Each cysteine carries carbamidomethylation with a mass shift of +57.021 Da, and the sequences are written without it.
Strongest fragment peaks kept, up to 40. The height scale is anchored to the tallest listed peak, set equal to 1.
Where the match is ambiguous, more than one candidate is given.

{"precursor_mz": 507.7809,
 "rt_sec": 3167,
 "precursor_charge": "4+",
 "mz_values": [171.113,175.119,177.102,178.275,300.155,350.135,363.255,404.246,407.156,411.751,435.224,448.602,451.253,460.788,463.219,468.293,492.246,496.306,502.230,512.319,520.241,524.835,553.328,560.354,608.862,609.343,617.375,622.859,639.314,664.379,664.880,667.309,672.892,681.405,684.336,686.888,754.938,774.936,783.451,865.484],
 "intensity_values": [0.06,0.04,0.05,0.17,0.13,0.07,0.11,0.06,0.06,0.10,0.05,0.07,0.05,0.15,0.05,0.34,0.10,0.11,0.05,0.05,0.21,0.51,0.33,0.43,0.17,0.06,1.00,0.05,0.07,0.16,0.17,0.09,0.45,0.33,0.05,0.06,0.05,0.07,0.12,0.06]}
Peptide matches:
#1 LGEYGFQNALIVRYTRK (confident, 99%)
PTMs: none; Theoretical neutral mass: 2027.0952 Da; Precursor mass error: -0.4 ppm; Intensity explained: 71%; Cleavages seen: 10 of 16; Protein match: Albumin (ALB, P02769); Protein positions: 421-437; Order taken from the database: L1-G2, V12-K17
Assignments: b2 = 171.113 | b3 = 300.155 | int GEY = 350.135 | int GEYG = 407.156 | y6++ = 411.751 | a4 = 435.224 | b4 = 463.219 | y7++ = 468.293 | a5 = 492.246 | b5-H2O = 502.230 | b5 = 520.241 | y8++ = 524.835 | y9++ = 560.354 | y10-NH3++ = 608.862 | y10++ = 617.375 | a6 = 639.314 | b6 = 667.309 | y11-NH3++ = 672.892 | y11++ = 681.405 | y12++ = 754.938 | y13-NH3++ = 774.936 | y13++ = 783.451

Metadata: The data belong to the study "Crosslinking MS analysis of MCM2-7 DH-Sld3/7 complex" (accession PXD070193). Species: Saccharomyces cerevisiae. Proteins were cut into peptides with trypsin. Spectra from Orbitrap Fusion Lumos.